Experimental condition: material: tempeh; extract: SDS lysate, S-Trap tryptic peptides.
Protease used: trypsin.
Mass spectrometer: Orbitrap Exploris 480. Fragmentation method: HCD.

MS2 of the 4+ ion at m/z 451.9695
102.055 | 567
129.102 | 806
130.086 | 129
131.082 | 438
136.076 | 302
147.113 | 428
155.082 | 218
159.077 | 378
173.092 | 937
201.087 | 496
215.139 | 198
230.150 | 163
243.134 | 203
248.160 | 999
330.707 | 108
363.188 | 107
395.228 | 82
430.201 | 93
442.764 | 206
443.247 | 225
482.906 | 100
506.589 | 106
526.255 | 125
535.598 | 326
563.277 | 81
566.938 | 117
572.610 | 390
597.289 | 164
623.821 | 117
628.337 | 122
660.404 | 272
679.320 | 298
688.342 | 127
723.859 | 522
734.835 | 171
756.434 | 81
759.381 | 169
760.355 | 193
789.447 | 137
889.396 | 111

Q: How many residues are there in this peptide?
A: It has 16 residues.

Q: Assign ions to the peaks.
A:
ion	m/z
y_1 +K	147.113
y_2 +T	248.160
y_3 +D	363.188
y_4 +Y	526.255
y_5 +A	597.289
y_6 +Y	760.355
y_7 +E	889.396
y_10^2 +KTK	623.821
y_11^2 +E	688.342
y_12^2 +A	723.859
y_12^3	482.906
y_13^2 +A	759.381
y_13^3	506.589
y_14^3 +S	535.598
b_2 +AE	201.087
y_1-H2O	129.102
y_1-NH3	130.086
y_2-H2O	230.150
a_2	173.092
SA-CO internal	131.082
SA internal	159.077
E immonium	102.055
Y immonium	136.076

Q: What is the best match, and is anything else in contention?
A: AESAAEKTKEYAYDTK (firm)

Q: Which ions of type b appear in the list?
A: b2.